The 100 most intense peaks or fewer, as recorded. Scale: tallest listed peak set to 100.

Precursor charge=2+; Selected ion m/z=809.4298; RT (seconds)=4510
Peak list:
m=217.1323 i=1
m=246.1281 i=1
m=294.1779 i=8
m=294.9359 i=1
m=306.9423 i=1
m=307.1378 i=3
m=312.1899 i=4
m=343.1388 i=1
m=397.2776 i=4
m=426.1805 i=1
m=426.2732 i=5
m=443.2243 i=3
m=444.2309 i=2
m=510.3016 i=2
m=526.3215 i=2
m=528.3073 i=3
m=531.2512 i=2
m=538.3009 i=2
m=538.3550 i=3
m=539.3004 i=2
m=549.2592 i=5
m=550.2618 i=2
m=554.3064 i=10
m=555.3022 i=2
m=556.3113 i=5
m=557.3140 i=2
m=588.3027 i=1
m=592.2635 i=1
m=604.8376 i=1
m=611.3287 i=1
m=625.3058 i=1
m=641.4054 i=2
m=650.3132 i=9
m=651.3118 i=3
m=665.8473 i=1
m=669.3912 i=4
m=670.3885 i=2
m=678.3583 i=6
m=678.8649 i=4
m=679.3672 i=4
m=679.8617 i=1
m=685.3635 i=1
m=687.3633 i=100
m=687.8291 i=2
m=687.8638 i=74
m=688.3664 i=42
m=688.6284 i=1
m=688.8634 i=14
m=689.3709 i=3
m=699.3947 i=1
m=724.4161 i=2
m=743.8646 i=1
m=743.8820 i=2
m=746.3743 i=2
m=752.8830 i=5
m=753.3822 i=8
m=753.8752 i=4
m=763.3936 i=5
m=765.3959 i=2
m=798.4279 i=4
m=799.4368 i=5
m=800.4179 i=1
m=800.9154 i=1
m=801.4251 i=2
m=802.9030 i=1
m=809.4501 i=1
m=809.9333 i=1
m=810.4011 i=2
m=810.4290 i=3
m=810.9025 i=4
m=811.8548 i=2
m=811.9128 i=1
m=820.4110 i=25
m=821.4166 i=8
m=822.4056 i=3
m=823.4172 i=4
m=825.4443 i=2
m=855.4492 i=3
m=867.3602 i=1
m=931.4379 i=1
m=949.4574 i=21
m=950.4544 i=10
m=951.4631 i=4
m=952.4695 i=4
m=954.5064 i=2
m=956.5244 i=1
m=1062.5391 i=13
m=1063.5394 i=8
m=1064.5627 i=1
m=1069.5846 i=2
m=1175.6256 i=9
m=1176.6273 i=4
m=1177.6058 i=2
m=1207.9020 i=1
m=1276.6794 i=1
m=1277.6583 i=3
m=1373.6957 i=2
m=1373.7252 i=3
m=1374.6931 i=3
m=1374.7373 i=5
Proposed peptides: {"IMPTLLEGLTELC[Carbamidomethyl]K": "very high"}
Modified residues: carbamidomethylation on C13 | Chemical formula: C71H124N16O22S2 | Precursor neutral mass: 1616.845 Da
Fragment ions:
217.13	a2
294.18	internal PTL-H2O
307.14	y2
312.19	internal PTL
443.22	b4
531.25	y4-H2O
538.30	b5-H2O
539.30	b5-H2O 13C
549.26	y4
550.26	y4 13C
556.31	b5
557.31	b5 13C
588.30	y10²⁺
611.33	internal PTLLEG
650.31	y5
651.31	y5 13C
669.39	b6
670.39	b6 13C
678.36	y12-H2O²⁺
678.86	y12-H2O²⁺ 13C
679.37	y12-H2O²⁺ 13C2
687.36	y12²⁺
687.86	y12²⁺ 13C
688.37	y12²⁺ 13C2
688.86	y12²⁺ 13C3
743.88	y13-H2O²⁺
746.37	y6-NH3
752.88	y13²⁺
753.38	y13²⁺ 13C
763.39	y6
798.43	b7
800.42	prec-H2O²⁺
800.92	prec-H2O²⁺ 13C
820.41	y7
821.42	y7 13C
855.45	b8
931.44	y8-H2O
949.46	y8
950.45	y8 13C
951.46	y8 13C2
952.47	y8 13C3
1062.54	y9
1063.54	y9 13C
1069.58	b10
1175.63	y10
1176.63	y10 13C
1276.68	y11
1373.73	y12

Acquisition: Recorded for this sample: organism: Macaca fascicularis; material: sperm. The digest was prepared with trypsin. What were the spectra measured on? timsTOF Pro.